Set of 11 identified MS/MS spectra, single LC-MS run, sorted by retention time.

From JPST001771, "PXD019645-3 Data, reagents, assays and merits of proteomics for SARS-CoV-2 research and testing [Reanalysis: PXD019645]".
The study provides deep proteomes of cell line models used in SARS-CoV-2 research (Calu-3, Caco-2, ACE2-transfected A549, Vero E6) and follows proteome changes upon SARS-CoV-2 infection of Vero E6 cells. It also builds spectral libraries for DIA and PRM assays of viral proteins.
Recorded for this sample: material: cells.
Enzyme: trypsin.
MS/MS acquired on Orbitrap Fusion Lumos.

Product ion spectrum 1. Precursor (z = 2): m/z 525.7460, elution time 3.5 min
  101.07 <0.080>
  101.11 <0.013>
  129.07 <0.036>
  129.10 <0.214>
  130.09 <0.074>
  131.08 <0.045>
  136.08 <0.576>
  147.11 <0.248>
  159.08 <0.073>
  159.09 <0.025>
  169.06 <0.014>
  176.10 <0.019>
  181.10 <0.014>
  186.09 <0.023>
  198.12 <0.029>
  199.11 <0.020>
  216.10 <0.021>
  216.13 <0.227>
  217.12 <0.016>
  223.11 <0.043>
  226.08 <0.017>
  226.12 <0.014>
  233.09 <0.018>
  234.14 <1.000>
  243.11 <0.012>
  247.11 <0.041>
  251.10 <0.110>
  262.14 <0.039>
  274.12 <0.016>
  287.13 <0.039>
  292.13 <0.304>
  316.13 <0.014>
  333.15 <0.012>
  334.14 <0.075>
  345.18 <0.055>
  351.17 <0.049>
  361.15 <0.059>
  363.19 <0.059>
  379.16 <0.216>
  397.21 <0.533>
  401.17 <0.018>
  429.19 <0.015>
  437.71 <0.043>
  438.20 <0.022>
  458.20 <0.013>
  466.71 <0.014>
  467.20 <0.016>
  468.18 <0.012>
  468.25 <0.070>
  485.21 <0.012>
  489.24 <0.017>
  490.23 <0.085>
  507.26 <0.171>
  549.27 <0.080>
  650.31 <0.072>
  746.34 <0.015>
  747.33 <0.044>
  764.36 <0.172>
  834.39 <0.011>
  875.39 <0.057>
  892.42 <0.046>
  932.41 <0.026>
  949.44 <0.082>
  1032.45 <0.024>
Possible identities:
#1 TGQNTWESK: 0.99
Intensity explained: 52%; Bond coverage: 8 of 8; Precursor neutral mass: 1049.477 Da
Peak identities: imm. Q 101.07 | imm. K 101.11 | y1-18 129.10 | y1-17 130.09 | a2 131.08 | y1 147.11 | b2 159.08 | imm. W 159.09 | int GQ 186.09 | int NT 216.10 | y2-18 216.13 | y2-17 217.12 | y2 234.14 | int QN 243.11 | b3 287.13 | int WE 316.13 | y3-18 345.18 | y3 363.19 | b4 401.17 | y7-18(2+) 437.71 | y8-17(2+) 466.71 | y4 549.27 | y5 650.31 | y6-18 746.34 | y6-17 747.33 | y6 764.36 | y7-17 875.39 | y7 892.42 | y8-17 932.41 | y8 949.44

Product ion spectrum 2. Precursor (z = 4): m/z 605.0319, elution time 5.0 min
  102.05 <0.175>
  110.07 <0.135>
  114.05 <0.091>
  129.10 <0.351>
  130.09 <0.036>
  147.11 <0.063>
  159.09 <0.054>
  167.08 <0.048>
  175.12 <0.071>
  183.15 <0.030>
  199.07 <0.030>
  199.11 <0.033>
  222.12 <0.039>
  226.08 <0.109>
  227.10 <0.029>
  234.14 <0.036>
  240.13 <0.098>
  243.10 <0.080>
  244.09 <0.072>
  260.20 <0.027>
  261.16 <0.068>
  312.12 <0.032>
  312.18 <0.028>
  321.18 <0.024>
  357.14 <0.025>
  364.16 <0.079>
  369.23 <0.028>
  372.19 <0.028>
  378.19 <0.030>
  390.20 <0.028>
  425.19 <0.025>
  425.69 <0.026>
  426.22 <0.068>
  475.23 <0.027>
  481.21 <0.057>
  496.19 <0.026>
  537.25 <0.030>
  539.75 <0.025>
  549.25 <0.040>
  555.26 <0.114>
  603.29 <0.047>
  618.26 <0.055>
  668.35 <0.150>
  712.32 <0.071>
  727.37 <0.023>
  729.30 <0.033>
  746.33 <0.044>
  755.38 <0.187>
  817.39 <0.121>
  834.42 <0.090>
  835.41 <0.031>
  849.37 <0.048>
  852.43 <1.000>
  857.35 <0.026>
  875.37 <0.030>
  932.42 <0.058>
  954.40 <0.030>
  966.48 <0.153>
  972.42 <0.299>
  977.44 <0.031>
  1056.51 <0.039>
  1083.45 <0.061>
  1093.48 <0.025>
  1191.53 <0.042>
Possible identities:
#1 EKPEHPLENLEEPEQHC[+57.0215]SSK: 0.90
Intensity explained: 32%; Bond coverage: 8 of 19; Precursor neutral mass: 2416.098 Da
Peak identities: a1 102.05 | imm. H 110.07 | y1-18 129.10 | y1-17 130.09 | y1 147.11 | y2 234.14 | b2-18 240.13 | y3 321.18 | y4 481.21 | b5-18 603.29 | y5 618.26 | y6-17 729.30 | y6 746.33 | y7-18 857.35 | y7 875.37 | y8-18 954.40 | y8 972.42 | b9-18 1056.51 | y9-18 1083.45

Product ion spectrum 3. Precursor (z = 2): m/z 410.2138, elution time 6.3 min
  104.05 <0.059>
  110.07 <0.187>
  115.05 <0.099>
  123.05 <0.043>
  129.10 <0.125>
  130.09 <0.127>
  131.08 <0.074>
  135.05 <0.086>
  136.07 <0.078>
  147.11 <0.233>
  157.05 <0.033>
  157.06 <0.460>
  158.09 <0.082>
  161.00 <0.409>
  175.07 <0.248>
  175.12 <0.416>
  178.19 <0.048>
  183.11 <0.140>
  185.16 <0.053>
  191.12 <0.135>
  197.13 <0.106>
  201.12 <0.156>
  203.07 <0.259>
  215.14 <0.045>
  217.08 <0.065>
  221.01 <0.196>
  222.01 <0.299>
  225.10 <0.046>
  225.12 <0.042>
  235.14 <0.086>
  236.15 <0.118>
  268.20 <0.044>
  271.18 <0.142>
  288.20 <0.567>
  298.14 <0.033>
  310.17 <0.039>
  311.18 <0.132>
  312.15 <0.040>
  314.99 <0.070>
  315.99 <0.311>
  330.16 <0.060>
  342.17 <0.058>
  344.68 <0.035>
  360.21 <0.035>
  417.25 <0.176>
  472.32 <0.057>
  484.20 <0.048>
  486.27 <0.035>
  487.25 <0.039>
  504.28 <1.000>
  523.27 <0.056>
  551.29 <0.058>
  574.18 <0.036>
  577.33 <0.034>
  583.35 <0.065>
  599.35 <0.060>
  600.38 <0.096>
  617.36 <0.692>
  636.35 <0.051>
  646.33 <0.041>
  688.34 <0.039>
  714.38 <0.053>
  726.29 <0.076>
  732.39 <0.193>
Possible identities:
#1 SDLSELR: 0.85
#2 SDLSEIR: 0.10
Intensity explained: 49%; Bond coverage: 6 of 6; Precursor neutral mass: 818.413 Da
Peak identities (best match): y1-17 158.09 | a2 175.07 | y1 175.12 | int LS-18 183.11 | int LS 201.12 | b2 203.07 | int SE 217.08 | y2-17 271.18 | y2 288.20 | b3-18 298.14 | int LSE-18 312.15 | int LSE 330.16 | y3 417.25 | y4-18 486.27 | y4-17 487.25 | y4 504.28 | y5-18 599.35 | y5 617.36 | y6-18 714.38 | y6 732.39

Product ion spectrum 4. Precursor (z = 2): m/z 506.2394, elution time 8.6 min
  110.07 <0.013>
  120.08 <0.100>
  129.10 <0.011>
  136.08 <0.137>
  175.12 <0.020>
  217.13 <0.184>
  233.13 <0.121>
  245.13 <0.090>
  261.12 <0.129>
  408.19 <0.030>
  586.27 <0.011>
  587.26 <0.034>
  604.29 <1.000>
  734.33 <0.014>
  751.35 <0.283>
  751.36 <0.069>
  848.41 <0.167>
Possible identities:
#1 YPFPMSNR: 0.99
Intensity explained: 96%; Bond coverage: 4 of 7; Precursor neutral mass: 1010.464 Da
Peak identities: imm. F 120.08 | imm. Y 136.08 | y1 175.12 | int PF-28 217.13 | a2 233.13 | int PF 245.13 | b2 261.12 | b3 408.19 | y5-18 586.27 | y5-17 587.26 | y5 604.29 | y6-17 734.33 | y6 751.35 | y7 848.41

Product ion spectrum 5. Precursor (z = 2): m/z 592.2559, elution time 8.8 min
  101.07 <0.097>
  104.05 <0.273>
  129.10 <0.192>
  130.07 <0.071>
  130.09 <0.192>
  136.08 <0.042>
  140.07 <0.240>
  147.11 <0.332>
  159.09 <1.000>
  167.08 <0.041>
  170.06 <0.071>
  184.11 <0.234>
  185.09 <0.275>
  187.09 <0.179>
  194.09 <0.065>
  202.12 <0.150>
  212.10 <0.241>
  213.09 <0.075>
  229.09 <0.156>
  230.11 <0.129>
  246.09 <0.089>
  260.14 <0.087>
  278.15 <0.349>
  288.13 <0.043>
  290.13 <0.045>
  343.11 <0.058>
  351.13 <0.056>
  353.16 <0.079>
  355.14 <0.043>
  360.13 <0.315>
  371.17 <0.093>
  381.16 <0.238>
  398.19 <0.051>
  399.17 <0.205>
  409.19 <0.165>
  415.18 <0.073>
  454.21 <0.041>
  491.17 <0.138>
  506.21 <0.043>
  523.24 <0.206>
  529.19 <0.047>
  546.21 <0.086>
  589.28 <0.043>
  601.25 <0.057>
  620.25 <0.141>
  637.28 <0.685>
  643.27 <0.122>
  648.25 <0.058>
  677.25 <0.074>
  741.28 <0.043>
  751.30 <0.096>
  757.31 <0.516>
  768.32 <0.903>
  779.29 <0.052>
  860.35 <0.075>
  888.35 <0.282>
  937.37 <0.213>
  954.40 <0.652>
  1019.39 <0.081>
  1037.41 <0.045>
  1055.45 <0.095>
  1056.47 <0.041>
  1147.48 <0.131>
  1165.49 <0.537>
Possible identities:
#1 QTWMNNMMK: 0.99
Intensity explained: 72%; Bond coverage: 8 of 8; Precursor neutral mass: 1182.497 Da
Peak identities: a1 101.07 | imm. M 104.05 | y1-18 129.10 | y1-17 130.09 | y1 147.11 | imm. W 159.09 | a2 202.12 | b2-18 212.10 | b2-17 213.09 | int NN 229.09 | b2 230.11 | int MN 246.09 | y2-18 260.14 | y2 278.15 | int TW 288.13 | int MNN 360.13 | b3-17 399.17 | y3 409.19 | int MNNM 491.17 | y4-17 506.21 | y4 523.24 | int WMNN 546.21 | y5-17 620.25 | y5 637.28 | b5-18 643.27 | y6-17 751.30 | b6-18 757.31 | y6 768.32 | b7-18 888.35 | y7-17 937.37 | y7 954.40 | b8-18 1019.39 | y8 1055.45

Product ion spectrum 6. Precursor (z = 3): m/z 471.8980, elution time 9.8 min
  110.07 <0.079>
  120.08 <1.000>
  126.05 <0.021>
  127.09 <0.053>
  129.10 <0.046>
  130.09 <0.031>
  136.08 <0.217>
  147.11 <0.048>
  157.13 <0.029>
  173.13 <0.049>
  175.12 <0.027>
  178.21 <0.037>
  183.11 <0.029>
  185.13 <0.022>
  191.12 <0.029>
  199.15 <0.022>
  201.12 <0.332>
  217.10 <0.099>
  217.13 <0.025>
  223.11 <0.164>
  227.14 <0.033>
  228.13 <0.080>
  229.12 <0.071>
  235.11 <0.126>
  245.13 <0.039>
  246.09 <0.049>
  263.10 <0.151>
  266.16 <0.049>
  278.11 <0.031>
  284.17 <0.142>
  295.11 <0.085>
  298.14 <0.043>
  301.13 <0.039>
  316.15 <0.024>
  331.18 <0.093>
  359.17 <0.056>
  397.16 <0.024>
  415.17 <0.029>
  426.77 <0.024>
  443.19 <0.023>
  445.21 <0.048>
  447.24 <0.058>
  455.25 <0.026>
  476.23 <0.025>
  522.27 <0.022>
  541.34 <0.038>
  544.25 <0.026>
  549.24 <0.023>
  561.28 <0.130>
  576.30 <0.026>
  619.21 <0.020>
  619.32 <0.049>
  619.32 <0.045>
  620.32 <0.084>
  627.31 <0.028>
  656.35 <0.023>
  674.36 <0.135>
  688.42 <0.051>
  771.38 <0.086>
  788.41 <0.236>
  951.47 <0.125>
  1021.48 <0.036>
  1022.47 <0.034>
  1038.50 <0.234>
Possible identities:
#1 FDLSYNLNYHK: 0.99
Intensity explained: 73%; Bond coverage: 9 of 10; Precursor neutral mass: 1412.672 Da
Peak identities: imm. H 110.07 | imm. F 120.08 | y1-18 129.10 | y1-17 130.09 | imm. Y 136.08 | y1 147.11 | int LS-28 173.13 | int LS-18 183.11 | int LS 201.12 | int NL 228.13 | int DL 229.12 | a2 235.11 | b2 263.10 | y2-18 266.16 | int YN 278.11 | y2 284.17 | int DLS-18 298.14 | int YH 301.13 | int DLS 316.15 | int NYH 415.17 | b4-18 445.21 | y3 447.24 | y7(2+) 476.23 | y4-17 544.25 | y4 561.28 | y9(2+) 576.30 | y5 674.36 | y6-17 771.38 | y6 788.41 | y7 951.47 | y8-17 1021.48 | y8 1038.50

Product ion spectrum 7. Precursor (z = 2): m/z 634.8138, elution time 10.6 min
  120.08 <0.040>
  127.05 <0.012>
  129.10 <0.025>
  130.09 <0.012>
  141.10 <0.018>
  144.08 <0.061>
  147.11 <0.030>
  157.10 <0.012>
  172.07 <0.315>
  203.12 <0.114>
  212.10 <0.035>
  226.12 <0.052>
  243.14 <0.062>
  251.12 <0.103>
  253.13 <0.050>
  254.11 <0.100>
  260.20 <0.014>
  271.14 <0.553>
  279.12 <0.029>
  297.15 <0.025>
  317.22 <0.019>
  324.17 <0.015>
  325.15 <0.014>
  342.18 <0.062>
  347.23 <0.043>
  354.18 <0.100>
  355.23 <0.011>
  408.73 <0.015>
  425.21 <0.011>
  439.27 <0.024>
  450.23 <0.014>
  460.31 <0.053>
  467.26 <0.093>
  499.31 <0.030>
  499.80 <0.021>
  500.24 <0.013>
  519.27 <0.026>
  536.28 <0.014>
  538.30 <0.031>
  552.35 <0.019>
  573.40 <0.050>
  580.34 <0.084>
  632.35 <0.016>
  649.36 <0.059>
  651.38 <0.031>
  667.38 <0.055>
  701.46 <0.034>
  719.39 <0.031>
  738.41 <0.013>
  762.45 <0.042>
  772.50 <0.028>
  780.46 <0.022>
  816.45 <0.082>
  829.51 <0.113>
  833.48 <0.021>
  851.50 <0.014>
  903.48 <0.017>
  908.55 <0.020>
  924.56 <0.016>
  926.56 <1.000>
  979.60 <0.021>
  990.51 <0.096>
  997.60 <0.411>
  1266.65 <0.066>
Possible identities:
#1 FMSSPSLSDLGK: 0.90
Intensity explained: 11%; Bond coverage: 7 of 11; Precursor neutral mass: 1267.613 Da
Peak identities: imm. F 120.08 | y1-18 129.10 | y1-17 130.09 | y1 147.11 | a2 251.12 | b2 279.12 | y3 317.22 | y8(2+) 408.73 | y5 519.27 | y7 719.39 | y8 816.45 | y9 903.48 | y10 990.51

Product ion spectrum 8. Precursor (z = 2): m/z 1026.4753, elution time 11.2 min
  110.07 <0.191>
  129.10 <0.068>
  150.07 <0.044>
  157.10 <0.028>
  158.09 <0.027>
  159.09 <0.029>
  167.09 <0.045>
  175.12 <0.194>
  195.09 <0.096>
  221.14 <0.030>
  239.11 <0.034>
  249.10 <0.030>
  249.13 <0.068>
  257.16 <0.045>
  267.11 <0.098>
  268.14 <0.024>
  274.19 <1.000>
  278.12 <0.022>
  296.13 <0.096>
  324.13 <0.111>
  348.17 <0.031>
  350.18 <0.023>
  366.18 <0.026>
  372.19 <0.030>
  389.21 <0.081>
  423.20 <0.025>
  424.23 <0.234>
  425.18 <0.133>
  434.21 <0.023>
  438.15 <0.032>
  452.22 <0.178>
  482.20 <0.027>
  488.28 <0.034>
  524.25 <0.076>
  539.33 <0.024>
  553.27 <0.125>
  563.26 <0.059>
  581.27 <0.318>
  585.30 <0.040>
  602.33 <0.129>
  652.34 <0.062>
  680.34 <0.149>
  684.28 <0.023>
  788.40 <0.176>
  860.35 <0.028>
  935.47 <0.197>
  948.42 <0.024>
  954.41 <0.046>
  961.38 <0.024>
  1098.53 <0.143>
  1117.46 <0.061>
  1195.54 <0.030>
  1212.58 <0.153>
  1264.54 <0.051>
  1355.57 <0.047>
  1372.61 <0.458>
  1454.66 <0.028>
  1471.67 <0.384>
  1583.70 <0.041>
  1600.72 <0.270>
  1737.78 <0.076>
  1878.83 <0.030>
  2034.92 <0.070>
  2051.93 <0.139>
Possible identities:
#1 GVTGHEVC[+57.0215]NYFWNVDVR: 0.99
Intensity explained: 93%; Bond coverage: 14 of 16; Precursor neutral mass: 2050.936 Da
Peak identities: imm. H 110.07 | a2 129.10 | b2 157.10 | y1-17 158.09 | imm. W 159.09 | int GH-28 167.09 | y1 175.12 | int GH 195.09 | int HE-28 239.11 | int HE-18 249.10 | y2-17 257.16 | int HE 267.11 | y2 274.19 | int TGH-18 278.12 | int TGH 296.13 | int GHE 324.13 | int HEV-18 348.17 | int HEV 366.18 | y3-17 372.19 | y3 389.21 | int GHEV 423.20 | a5 424.23 | int NYF 425.18 | b5-18 434.21 | int C[+57.0215]NY 438.15 | b5 452.22 | y4 488.28 | a6 553.27 | b6-18 563.26 | b6 581.27 | y5-17 585.30 | y5 602.33 | a7 652.34 | b7 680.34 | y6 788.40 | y7 935.47 | y15(2+) 948.42 | b9 954.41 | y8 1098.53 | b10 1117.46 | y9-17 1195.54 | y9 1212.58 | b11 1264.54 | y10-17 1355.57 | y10 1372.61 | y11-17 1454.66 | y11 1471.67 | y12-17 1583.70 | y12 1600.72 | y13 1737.78 | y15-17 1878.83 | precursor 2051.93

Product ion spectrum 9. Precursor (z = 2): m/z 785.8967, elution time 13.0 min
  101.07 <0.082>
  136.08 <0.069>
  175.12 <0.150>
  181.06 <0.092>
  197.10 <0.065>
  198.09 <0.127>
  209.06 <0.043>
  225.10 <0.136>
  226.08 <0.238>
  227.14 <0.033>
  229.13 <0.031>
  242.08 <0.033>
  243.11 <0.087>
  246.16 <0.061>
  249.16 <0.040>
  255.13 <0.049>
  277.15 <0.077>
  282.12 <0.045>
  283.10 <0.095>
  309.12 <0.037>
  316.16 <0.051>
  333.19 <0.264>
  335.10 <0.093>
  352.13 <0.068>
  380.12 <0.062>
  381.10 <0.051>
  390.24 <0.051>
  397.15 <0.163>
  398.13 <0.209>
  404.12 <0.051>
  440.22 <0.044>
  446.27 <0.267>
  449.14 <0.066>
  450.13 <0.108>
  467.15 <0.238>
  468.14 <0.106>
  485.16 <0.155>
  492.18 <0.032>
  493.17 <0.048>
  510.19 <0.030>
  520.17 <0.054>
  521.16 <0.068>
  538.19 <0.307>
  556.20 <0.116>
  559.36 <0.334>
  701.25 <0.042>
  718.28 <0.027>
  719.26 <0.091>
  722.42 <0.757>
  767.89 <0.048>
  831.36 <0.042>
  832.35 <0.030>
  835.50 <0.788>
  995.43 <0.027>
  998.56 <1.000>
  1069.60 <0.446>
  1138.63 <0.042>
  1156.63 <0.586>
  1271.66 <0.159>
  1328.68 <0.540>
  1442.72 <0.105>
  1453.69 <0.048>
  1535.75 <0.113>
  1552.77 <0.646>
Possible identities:
#1 QNGDSAYLYLLSAR: 0.99
Intensity explained: 73%; Bond coverage: 13 of 13; Precursor neutral mass: 1569.779 Da
Peak identities: a1 101.07 | imm. Y 136.08 | y1 175.12 | b2-18 225.10 | b2-17 226.08 | y2-17 229.13 | b2 243.11 | y2 246.16 | int YL-28 249.16 | int YL 277.15 | b3-18 282.12 | b3-17 283.10 | y3-17 316.16 | y3 333.19 | int LYL 390.24 | b4-18 397.15 | b4-17 398.13 | int YLY 440.22 | y4 446.27 | b5-17 485.16 | b6-17 556.20 | y5 559.36 | b7-18 718.28 | b7-17 719.26 | y6 722.42 | b8-18 831.36 | b8-17 832.35 | y7 835.50 | y8 998.56 | y9 1069.60 | y10-18 1138.63 | y10 1156.63 | y11 1271.66 | y12 1328.68 | y13 1442.72

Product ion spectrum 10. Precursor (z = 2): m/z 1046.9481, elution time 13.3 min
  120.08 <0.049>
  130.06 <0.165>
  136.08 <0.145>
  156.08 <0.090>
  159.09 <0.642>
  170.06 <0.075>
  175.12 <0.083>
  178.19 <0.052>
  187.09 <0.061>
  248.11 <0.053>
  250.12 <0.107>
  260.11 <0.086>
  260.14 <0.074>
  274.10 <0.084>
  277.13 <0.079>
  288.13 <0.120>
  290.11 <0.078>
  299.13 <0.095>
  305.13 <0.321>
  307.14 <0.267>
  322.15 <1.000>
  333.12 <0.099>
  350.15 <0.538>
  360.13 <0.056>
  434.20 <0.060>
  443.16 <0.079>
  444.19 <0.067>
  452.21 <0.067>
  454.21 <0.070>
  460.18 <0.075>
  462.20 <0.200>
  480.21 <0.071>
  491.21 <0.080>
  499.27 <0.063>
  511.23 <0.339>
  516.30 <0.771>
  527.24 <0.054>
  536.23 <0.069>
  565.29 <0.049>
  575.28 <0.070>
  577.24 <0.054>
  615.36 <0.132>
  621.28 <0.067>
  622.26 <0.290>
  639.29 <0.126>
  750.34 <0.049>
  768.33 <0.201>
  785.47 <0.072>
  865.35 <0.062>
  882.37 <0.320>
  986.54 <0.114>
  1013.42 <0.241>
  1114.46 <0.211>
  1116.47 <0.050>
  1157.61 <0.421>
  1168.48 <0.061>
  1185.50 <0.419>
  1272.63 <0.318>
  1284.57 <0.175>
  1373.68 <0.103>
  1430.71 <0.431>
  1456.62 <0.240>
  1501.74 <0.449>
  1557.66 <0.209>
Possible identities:
#1 WYWTGDVATMNEQGFC[+57.0215]K: 0.99
Intensity explained: 55%; Bond coverage: 13 of 16; Precursor neutral mass: 2091.882 Da
Peak identities: imm. F 120.08 | imm. Y 136.08 | imm. W 159.09 | int WT-28 260.14 | int TGD 274.10 | int WT 288.13 | y2-17 290.11 | y2 307.14 | a2 322.15 | b2 350.15 | y3 454.21 | int WTGD 460.18 | int EQGF 462.20 | y4 511.23 | b3 536.23 | y5-17 622.26 | y5 639.29 | y6 768.33 | y7-17 865.35 | y7 882.37 | y8 1013.42 | y9 1114.46 | y10-17 1168.48 | y10 1185.50 | y11 1284.57 | y13 1456.62 | y14 1557.66

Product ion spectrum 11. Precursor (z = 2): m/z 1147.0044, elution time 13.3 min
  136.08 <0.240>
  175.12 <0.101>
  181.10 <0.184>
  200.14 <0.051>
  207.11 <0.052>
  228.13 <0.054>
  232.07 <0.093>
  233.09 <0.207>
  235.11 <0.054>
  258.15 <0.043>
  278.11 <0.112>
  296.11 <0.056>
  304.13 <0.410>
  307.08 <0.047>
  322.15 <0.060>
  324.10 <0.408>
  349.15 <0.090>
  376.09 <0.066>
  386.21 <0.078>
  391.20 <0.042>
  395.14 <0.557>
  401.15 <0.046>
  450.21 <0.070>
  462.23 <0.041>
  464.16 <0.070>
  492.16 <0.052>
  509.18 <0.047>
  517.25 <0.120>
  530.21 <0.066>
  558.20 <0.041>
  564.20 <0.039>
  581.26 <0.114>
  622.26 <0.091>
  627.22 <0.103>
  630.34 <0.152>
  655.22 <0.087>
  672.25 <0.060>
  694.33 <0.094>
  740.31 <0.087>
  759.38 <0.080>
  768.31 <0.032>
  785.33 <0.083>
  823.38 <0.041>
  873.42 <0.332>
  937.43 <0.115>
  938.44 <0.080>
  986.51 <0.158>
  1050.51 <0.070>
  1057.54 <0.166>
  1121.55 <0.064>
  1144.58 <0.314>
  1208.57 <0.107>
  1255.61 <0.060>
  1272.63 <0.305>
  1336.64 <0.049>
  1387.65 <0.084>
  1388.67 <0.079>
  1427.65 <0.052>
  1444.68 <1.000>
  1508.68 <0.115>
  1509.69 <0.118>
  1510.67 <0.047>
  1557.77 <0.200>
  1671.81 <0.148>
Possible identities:
#1 YC[+57.0215]AYNIGDQSAINELMQM[+15.9949]R: 0.99
Intensity explained: 73%; Bond coverage: 16 of 18; Precursor neutral mass: 2291.994 Da
Peak identities: imm. Y 136.08 | y1 175.12 | y2-64 258.15 | a2 296.11 | y2 322.15 | b2 324.10 | int AYN 349.15 | y3-64 386.21 | int YNI 391.20 | b3 395.14 | y3 450.21 | int AYNI 462.23 | int C[+57.0215]AYN 509.18 | y4-64 517.25 | a4 530.21 | b4 558.20 | y4 581.26 | y5-64 630.34 | b5-17 655.22 | b5 672.25 | y5 694.33 | y6-64 759.38 | b6-17 768.31 | b6 785.33 | y6 823.38 | y7-64 873.42 | y7 937.43 | y8-64 986.51 | y8 1050.51 | y9-64 1057.54 | y9 1121.55 | y10-64 1144.58 | y10 1208.57 | y11-64 1272.63 | y11 1336.64 | y13-64 1444.68 | y13 1508.68 | y13 13C 1509.69 | y14-64 1557.77 | y15-64 1671.81